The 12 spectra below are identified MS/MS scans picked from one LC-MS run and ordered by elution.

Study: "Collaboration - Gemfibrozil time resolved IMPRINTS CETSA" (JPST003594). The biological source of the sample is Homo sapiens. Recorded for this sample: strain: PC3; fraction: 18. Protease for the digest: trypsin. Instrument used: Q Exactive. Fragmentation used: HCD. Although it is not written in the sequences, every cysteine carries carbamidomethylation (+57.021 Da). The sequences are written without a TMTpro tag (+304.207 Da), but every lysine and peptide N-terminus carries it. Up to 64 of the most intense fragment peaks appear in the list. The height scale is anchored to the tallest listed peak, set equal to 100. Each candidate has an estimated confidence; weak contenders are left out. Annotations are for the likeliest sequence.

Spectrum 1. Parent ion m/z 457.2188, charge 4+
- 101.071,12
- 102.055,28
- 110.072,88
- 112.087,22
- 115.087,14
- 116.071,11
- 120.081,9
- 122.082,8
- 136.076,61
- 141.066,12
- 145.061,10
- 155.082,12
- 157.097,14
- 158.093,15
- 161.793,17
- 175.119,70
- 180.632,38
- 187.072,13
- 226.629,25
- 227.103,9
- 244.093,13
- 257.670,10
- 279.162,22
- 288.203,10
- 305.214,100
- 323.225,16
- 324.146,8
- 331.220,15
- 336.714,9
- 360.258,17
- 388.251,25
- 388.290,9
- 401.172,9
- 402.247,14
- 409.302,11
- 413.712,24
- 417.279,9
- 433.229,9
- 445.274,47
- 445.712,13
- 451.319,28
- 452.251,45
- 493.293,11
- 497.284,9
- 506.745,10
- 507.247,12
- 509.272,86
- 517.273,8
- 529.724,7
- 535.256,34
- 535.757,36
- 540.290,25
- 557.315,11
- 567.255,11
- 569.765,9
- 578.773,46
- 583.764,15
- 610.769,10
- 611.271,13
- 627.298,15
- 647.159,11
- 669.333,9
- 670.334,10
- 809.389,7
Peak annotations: 175.12 = y(1), 331.22 = y(2), 557.32 = y(4), 279.16 = y(4)^2, 445.71 = y(7)^2, 567.26 = y(10)^2, 610.77 = y(11)^2, 452.25 = b(1), 509.27 = b(2), 158.09 = y(1)-17, 540.29 = y(4)-17, 669.33 = y(5)-17, 413.71 = y(7)-64^2, 535.26 = y(10)-64^2, 578.77 = y(11)-64^2, 445.27 = b(2)-64, 244.09 = internal GGE, 102.06 = imm. E, 112.09 = imm. R-17, 305.21 = whole tag, 535.76 = y(10)-64^2+i, 611.27 = y(11)^2+i
Interpretation: M(+15.99)GPSGGEGM(+15.99)EPERR, 99%
Monoisotopic mass: 1824.8419 Da

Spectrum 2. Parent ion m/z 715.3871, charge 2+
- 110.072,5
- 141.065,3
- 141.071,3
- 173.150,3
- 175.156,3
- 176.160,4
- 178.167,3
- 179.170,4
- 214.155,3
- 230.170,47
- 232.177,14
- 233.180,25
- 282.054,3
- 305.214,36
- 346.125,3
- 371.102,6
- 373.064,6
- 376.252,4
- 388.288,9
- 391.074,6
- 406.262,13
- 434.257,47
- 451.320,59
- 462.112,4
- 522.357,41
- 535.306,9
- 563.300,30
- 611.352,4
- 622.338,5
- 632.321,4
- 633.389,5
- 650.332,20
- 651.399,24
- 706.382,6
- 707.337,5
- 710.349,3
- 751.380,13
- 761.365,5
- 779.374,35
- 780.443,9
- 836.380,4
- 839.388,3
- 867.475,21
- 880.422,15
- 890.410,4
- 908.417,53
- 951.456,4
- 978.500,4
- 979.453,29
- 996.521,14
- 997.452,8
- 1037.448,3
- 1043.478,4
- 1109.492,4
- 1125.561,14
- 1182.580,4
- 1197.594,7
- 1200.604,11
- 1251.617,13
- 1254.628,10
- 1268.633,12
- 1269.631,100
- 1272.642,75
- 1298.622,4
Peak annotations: 451.32 = y(1), 522.36 = y(2), 651.40 = y(3), 780.44 = y(4), 867.48 = y(5), 996.52 = y(6), 434.26 = b(1), 563.30 = b(2), 650.33 = b(3), 779.37 = b(4), 908.42 = b(5), 979.45 = b(6), 633.39 = y(3)-18, 978.50 = y(6)-18, 632.32 = b(3)-18, 761.37 = b(4)-18, 890.41 = b(5)-18, 406.26 = a(1), 535.31 = a(2), 622.34 = a(3), 751.38 = a(4), 880.42 = a(5), 951.46 = a(6), 706.38 = p-18^2, 346.13 = internal ESE, 305.21 = whole tag
Interpretation: EESEEAK, 99%
Monoisotopic mass: 1428.7593 Da

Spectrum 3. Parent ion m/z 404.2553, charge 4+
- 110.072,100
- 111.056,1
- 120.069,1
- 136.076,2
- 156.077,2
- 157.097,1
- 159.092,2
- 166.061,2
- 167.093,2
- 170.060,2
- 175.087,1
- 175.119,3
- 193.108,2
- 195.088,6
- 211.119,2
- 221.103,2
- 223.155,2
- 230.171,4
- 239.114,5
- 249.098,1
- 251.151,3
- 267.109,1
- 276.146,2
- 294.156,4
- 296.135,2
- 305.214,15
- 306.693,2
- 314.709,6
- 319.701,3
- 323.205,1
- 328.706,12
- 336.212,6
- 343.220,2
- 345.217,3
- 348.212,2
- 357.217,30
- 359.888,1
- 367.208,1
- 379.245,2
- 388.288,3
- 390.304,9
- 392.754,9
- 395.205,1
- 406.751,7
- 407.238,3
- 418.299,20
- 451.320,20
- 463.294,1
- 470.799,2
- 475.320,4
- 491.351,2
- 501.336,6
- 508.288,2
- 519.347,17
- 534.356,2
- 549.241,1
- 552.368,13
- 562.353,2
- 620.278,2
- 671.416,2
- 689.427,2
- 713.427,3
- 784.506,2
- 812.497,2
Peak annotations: 451.32 = y(1), 552.37 = y(2), 689.43 = y(3), 345.22 = y(3)^2, 418.30 = b(1), 519.35 = b(2), 328.71 = b(3)^2, 713.43 = b(4), 357.22 = b(4)^2, 812.50 = b(5), 406.75 = b(5)^2, 463.29 = b(6)^2, 534.36 = y(2)-18, 671.42 = y(3)-18, 336.21 = y(3)-18^2, 784.51 = y(4)-18, 392.75 = y(4)-18^2, 470.80 = y(6)-18^2, 501.34 = b(2)-18, 319.70 = b(3)-18^2, 348.21 = b(4)-18^2, 390.30 = a(1), 491.35 = a(2), 157.10 = internal GV, 167.09 = internal HG-28, 195.09 = internal HG, 211.12 = internal TH-28, 221.10 = internal TH-18, 223.16 = internal LH-28, 239.11 = internal TH, 251.15 = internal LH, 294.16 = internal HGV, 296.14 = internal THG, 395.21 = internal THGV, 407.24 = internal HGVL, 110.07 = imm. H, 305.21 = whole tag
Interpretation: LTHGVLHTK, 99%
Monoisotopic mass: 1612.9910 Da

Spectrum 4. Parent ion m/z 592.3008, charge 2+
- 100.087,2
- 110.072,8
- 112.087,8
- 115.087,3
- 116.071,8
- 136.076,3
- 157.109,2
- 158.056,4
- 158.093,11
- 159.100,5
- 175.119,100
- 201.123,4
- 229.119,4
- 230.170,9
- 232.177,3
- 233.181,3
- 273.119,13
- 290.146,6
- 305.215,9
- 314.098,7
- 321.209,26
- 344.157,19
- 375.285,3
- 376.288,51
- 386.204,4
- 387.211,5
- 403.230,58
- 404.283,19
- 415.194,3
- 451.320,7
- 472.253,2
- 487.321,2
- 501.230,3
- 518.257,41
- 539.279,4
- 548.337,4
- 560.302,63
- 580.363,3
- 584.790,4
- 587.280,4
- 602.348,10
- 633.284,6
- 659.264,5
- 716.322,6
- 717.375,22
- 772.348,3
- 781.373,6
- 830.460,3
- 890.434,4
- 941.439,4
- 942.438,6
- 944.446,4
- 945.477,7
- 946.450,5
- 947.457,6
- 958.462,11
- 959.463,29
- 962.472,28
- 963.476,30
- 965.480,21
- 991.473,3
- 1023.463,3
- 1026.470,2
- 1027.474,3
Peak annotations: 175.12 = y(1), 290.15 = y(2), 403.23 = y(3), 518.26 = y(4), 633.28 = y(5), 404.28 = b(1), 781.37 = b(4), 157.11 = y(1)-18, 158.09 = y(1)-17, 273.12 = y(2)-17, 386.20 = y(3)-17, 501.23 = y(4)-17, 716.32 = y(6)-64, 487.32 = b(2)-64, 602.35 = b(3)-64, 717.38 = b(4)-64, 830.46 = b(5)-64, 991.47 = b(6)-18, 376.29 = a(1), 560.30 = p-64^2, 201.12 = internal DL-28, 229.12 = internal DL, 112.09 = imm. R-17, 305.22 = whole tag
Interpretation: VM(+15.99)DDLDR, 99%
Monoisotopic mass: 1182.5875 Da

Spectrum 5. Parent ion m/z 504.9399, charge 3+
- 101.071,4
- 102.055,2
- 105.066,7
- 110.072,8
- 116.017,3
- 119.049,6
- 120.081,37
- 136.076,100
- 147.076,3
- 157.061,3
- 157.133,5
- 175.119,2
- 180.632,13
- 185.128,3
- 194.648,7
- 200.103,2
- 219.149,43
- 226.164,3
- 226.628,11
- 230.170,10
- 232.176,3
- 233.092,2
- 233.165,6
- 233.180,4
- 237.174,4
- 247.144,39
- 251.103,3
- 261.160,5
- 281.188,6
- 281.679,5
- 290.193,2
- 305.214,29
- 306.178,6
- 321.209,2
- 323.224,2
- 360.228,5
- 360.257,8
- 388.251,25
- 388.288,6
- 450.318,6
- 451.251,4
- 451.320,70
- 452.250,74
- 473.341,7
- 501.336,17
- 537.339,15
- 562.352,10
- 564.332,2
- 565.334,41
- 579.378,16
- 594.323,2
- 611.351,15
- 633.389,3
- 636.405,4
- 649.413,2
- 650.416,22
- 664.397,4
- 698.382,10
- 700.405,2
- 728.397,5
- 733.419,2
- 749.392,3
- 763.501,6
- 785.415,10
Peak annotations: 451.32 = y(1), 226.16 = y(1)^2, 611.35 = y(2), 306.18 = y(2)^2, 698.38 = y(3), 785.42 = y(4), 452.25 = b(1), 565.33 = b(2), 728.40 = b(3), 594.32 = y(2)-17, 501.34 = b(2)-64, 664.40 = b(3)-64, 537.34 = a(2), 700.41 = a(3), 233.09 = internal YS-18, 251.10 = internal YS, 136.08 = imm. Y, 305.21 = whole tag
Interpretation: M(+15.99)LYSSCK, 99%
Monoisotopic mass: 1511.7973 Da

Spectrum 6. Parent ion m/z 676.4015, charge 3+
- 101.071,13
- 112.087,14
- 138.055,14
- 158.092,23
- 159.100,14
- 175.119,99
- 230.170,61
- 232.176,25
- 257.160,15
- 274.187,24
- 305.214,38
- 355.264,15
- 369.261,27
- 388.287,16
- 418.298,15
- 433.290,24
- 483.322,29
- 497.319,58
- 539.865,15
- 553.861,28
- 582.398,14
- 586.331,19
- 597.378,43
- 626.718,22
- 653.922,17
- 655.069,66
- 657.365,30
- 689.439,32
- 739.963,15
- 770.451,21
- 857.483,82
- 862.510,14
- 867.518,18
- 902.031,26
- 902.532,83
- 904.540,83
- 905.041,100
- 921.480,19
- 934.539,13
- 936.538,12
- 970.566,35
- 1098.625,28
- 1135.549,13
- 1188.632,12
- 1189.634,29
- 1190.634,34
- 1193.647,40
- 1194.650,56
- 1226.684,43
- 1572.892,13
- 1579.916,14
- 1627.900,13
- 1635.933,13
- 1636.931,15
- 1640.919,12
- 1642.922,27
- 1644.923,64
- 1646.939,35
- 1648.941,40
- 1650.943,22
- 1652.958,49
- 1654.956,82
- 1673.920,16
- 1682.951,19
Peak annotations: 175.12 = y(1), 274.19 = y(2), 921.48 = y(8), 369.26 = b(1)^2, 433.29 = b(2)^2, 497.32 = b(3)^2, 553.86 = b(4)^2, 597.38 = b(5)^2, 653.92 = b(6)^2, 689.44 = b(7)^2, 739.96 = b(8)^2, 158.09 = y(1)-17, 257.16 = y(2)-17, 586.33 = y(5)-64, 657.37 = y(6)-64, 770.45 = y(7)-64, 857.48 = y(8)-64, 970.57 = y(9)-64, 1098.63 = y(10)-64, 1226.68 = y(11)-64, 655.07 = p-64^3, 101.07 = imm. Q, 112.09 = imm. R-17, 305.21 = whole tag
Interpretation: KQQISLATQM(+15.99)VR, 99%
Monoisotopic mass: 2026.1854 Da

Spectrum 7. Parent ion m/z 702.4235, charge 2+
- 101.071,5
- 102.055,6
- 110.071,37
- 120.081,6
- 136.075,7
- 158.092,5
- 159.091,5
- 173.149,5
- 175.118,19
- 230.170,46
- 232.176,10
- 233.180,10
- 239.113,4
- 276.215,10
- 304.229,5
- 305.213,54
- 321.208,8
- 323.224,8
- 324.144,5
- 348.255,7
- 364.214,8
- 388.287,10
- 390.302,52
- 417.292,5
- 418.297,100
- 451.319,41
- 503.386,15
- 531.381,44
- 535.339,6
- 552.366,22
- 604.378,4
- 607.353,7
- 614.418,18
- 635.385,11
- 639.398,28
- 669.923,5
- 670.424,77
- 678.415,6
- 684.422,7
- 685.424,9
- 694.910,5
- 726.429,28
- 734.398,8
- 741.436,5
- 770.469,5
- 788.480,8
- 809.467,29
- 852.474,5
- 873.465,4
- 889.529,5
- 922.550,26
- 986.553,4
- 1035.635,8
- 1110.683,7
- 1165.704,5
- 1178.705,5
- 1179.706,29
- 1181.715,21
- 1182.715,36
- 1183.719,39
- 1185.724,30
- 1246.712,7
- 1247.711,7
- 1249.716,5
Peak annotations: 451.32 = y(1), 552.37 = y(2), 639.40 = y(3), 726.43 = y(4), 873.47 = y(5), 986.55 = y(6), 418.30 = b(1), 531.38 = b(2), 678.42 = b(3), 852.47 = b(5), 535.34 = y(2)-17, 809.47 = y(5)-64, 922.55 = y(6)-64, 614.42 = b(3)-64, 788.48 = b(5)-64, 889.53 = b(6)-64, 390.30 = a(1), 503.39 = a(2), 670.42 = p-64^2, 305.21 = whole tag
Interpretation: LLM(+15.99)SSTK, 99%
Monoisotopic mass: 1402.8351 Da

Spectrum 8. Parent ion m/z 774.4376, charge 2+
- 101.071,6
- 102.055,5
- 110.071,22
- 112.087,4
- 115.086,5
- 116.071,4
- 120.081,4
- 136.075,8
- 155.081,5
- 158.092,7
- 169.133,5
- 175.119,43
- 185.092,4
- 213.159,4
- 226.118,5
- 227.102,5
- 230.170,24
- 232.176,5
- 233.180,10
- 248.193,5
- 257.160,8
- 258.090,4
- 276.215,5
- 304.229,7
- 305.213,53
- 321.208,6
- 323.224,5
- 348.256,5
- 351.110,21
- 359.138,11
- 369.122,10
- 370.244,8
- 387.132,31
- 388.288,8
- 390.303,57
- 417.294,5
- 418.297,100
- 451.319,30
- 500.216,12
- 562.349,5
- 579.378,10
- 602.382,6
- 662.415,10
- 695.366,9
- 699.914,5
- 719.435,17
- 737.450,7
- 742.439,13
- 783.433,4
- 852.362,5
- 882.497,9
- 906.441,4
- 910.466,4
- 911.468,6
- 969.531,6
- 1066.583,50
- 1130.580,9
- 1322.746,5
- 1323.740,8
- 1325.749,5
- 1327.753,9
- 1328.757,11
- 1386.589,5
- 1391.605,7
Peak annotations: 451.32 = y(1), 579.38 = y(2), 783.43 = y(4), 1130.58 = y(7), 418.30 = b(1), 602.38 = b(3), 562.35 = y(2)-17, 662.42 = y(3)-64, 719.44 = y(4)-64, 882.50 = y(5)-64, 969.53 = y(6)-64, 1066.58 = y(7)-64, 390.30 = a(1), 742.44 = p-64^2, 101.07 = imm. Q, 136.08 = imm. Y, 305.21 = whole tag
Interpretation: LPSYGM(+15.99)QK, 95%
Monoisotopic mass: 1546.8674 Da

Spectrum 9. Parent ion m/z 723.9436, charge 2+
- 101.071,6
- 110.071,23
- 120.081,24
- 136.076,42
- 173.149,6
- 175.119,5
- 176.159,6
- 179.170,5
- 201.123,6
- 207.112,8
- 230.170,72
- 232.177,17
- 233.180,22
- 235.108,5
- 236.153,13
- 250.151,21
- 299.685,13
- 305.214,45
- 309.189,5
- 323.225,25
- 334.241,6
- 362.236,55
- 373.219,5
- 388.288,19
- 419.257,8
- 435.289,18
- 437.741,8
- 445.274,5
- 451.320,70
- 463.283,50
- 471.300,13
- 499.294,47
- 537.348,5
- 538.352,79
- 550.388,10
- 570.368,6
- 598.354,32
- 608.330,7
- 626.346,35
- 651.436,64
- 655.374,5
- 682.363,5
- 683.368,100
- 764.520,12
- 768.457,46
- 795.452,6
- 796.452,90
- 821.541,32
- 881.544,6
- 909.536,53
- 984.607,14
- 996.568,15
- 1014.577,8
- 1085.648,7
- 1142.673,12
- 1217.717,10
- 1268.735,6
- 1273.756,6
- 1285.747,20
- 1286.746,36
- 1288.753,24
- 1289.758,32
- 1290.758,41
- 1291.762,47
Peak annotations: 451.32 = y(1), 538.35 = y(2), 651.44 = y(3), 764.52 = y(4), 821.54 = y(5), 984.61 = y(6), 1085.65 = y(7), 362.24 = b(1), 463.28 = b(2), 626.35 = b(3), 683.37 = b(4), 796.45 = b(5), 909.54 = b(6), 996.57 = b(7), 445.27 = b(2)-18, 608.33 = b(3)-18, 334.24 = a(1), 435.29 = a(2), 598.35 = a(3), 655.37 = a(4), 768.46 = a(5), 881.54 = a(6), 201.12 = internal LS, 136.08 = imm. Y, 305.21 = whole tag
Interpretation: GTYGILSK, 99%
Monoisotopic mass: 1445.8739 Da

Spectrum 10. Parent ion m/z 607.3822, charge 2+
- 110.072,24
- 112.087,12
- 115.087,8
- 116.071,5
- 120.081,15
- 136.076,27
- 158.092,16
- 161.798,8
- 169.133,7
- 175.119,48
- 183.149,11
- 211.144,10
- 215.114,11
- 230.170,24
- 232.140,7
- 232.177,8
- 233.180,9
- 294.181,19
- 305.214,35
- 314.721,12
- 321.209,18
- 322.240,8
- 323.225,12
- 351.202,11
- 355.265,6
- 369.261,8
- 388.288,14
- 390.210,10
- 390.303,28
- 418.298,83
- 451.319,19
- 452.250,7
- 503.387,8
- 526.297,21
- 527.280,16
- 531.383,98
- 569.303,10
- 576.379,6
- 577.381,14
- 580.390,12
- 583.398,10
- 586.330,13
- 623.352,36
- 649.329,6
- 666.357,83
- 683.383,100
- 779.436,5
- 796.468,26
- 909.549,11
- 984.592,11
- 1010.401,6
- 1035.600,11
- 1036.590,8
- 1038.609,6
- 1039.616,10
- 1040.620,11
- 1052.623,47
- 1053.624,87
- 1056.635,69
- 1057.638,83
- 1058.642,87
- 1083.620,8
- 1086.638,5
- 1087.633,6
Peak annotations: 175.12 = y(1), 232.14 = y(2), 390.21 = y(4), 586.33 = y(6), 683.38 = y(7), 796.47 = y(8), 418.30 = b(1), 531.38 = b(2), 158.09 = y(1)-17, 215.11 = y(2)-17, 569.30 = y(6)-17, 666.36 = y(7)-17, 779.44 = y(8)-17, 390.30 = a(1), 503.39 = a(2), 294.18 = internal PPV, 351.20 = internal PPVG, 452.25 = internal PPVGT, 112.09 = imm. R-17, 305.21 = whole tag
Interpretation: LLPPVGTGR, 99%
Monoisotopic mass: 1212.7515 Da

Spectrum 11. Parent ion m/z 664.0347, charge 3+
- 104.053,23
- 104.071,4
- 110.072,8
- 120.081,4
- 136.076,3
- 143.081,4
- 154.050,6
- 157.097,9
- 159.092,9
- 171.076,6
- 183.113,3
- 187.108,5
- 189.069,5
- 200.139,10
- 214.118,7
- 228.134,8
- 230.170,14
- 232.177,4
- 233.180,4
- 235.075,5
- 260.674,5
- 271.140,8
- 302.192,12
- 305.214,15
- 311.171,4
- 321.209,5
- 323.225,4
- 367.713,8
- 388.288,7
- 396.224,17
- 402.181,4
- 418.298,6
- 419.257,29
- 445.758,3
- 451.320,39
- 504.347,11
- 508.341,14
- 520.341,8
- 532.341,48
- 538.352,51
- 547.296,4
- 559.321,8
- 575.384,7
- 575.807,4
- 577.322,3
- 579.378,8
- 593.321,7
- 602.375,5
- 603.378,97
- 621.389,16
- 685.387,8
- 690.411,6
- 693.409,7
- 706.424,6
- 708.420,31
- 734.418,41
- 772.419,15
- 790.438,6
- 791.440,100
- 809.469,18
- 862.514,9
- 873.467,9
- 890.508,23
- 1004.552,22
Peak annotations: 451.32 = y(1), 538.35 = y(2), 685.39 = y(3), 772.42 = y(4), 873.47 = y(5), 419.26 = b(1), 532.34 = b(2), 603.38 = b(3), 734.42 = b(4), 791.44 = b(5), 890.51 = b(6), 1004.55 = b(7), 520.34 = y(2)-18, 260.67 = y(2)-18^2, 621.39 = y(3)-64, 708.42 = y(4)-64, 809.47 = y(5)-64, 504.35 = a(2), 575.38 = a(3), 706.42 = a(4), 862.51 = a(6), 157.10 = internal GV, 189.07 = internal MG, 200.14 = internal NL-28, 214.12 = internal VN, 228.13 = internal NL, 235.08 = internal SM(+15.99), 271.14 = internal GVN, 402.18 = internal MGVN, 104.05 = imm. M, 305.21 = whole tag
Interpretation: NLAMGVNLTSM(+15.99)SK, 99%
Monoisotopic mass: 1989.0884 Da

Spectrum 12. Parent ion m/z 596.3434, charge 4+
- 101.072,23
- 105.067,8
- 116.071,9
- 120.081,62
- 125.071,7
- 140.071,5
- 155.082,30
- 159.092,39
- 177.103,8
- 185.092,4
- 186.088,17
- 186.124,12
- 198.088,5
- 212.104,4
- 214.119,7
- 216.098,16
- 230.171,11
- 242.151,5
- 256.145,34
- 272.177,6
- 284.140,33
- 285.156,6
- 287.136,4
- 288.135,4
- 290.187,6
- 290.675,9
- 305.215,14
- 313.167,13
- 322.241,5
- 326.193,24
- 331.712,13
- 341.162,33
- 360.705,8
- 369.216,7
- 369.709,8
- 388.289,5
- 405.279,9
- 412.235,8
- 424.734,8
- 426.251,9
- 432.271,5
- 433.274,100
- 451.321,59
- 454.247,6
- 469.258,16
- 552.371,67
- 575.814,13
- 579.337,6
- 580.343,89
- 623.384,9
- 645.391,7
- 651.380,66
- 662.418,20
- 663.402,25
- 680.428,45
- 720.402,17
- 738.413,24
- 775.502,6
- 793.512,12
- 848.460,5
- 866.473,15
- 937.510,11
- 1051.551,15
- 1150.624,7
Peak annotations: 451.32 = y(1), 552.37 = y(2), 680.43 = y(3), 793.51 = y(4), 433.27 = b(1), 580.34 = b(2), 651.38 = b(3), 738.41 = b(4), 866.47 = b(5), 937.51 = b(6), 1051.55 = b(7), 1150.62 = b(8), 662.42 = y(3)-18, 663.40 = y(3)-17, 331.71 = y(3)-18^2, 775.50 = y(4)-18, 720.40 = b(4)-18, 848.46 = b(5)-18, 405.28 = a(1), 623.38 = a(3), 155.08 = internal GP, 186.09 = internal AN, 186.12 = internal NV-28, 198.09 = internal SQ-18, 214.12 = internal NV, 216.10 = internal SQ, 242.15 = internal IQ, 256.15 = internal PW-28, 284.14 = internal PW, 285.16 = internal ANV, 287.14 = internal ASQ, 341.16 = internal GPW, 454.25 = internal GPWI, 101.07 = imm. Q, 120.08 = imm. F, 159.09 = imm. W, 305.22 = whole tag
Interpretation: QFASQANVVGPWIQTK, 99%
Monoisotopic mass: 2381.3353 Da